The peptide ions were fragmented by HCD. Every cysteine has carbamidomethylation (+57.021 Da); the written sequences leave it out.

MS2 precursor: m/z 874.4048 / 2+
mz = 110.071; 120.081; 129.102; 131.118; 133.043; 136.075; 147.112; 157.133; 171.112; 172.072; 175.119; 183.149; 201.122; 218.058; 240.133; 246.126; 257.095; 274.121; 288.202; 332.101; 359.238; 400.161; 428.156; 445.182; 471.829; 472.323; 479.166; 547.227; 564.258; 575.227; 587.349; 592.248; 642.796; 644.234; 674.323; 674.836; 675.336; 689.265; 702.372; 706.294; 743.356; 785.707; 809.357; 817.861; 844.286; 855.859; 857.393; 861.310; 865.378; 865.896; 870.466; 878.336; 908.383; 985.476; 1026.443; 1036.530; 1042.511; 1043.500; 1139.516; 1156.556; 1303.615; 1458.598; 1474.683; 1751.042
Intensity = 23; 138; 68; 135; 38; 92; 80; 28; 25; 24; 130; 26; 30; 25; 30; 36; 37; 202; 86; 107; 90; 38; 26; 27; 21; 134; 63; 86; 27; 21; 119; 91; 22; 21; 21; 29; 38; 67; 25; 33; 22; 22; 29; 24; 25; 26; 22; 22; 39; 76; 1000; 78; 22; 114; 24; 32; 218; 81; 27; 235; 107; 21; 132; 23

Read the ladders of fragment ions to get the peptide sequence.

Neutral mass 1746.795 Da (precursor m/z 874.4048, 2+).

y ions: C-terminus first, starting mass water plus a proton (19.018):
y1 175.119: +156.101 = R
y2 288.202: +113.083 = L/I
y3 359.238: +71.036 = A
y4 472.323: +113.085 = L/I
y5 587.349: +115.026 = D
y6 702.372: +115.023 = D
y8 870.466: +168.094 = a gap that may be A + P (this step gives no order)
y9 985.476: +115.010 = D
y10 1042.511: +57.035 = G
y11 1156.556: +114.045 = N
y12 1303.615: +147.059 = F
y14 1474.683: +171.068 = a gap that may be G + N (this step gives no order)
Remaining mass between the last y ion and MH+: 273.12 = a gap that may be C(+57.02) + L/I, or S + W (this step gives no order)

b ions: N-terminus first, starting mass one proton (1.007):
b2 274.121: +273.114 = a gap that may be C(+57.02) + L/I, or S + W (this step gives no order)
b4 445.182: +171.061 = a gap that may be G + N (this step gives no order)
b5 592.248: +147.066 = F
b6 706.294: +114.046 = N
b8 878.336: +172.042 = a gap that may be D + G (this step gives no order)

Putting the steps together: [gap 273.114][gap 171.061]FNGD[gap 168.094]DDLALR. This is not a full sequence. I and L are not distinguished.

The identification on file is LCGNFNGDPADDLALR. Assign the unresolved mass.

LC(cam) accounts for the 273.114 gap (calc. 273.115).
GN accounts for the 171.061 gap (calc. 171.064).
PA accounts for the 168.094 gap (calc. 168.090).
Calculated mass 1746.800 Da; observed 1746.795 Da.

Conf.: high
Assignments: 870.466: y(8); 1156.556: y(11); 1042.511: y(10); 274.121: b(2); 120.081: imm(F); 472.323: y(4); 1474.683: y(14); 175.119: y(1); 587.349: y(5); 985.476: y(9); 332.101: internal CGN; 1303.615: y(12); 592.248: b(5); 359.238: y(3); 288.202: y(2); 878.336: b(8); 865.896: p-NH3++; 689.265: b(6)-NH3; 479.166: internal CGNF; 133.043: imm(C(cam)); 246.126: a(2); 706.294: b(6); 809.357: y(15)-NH3++; 564.258: a(5); 1139.516: y(11)-NH3; 445.182: b(4); 428.156: b(4)-NH3; 218.058: internal CG; 702.372: y(6); 172.072: internal GN; 817.861: y(15)++; 861.310: b(8)-NH3; 575.227: b(5)-NH3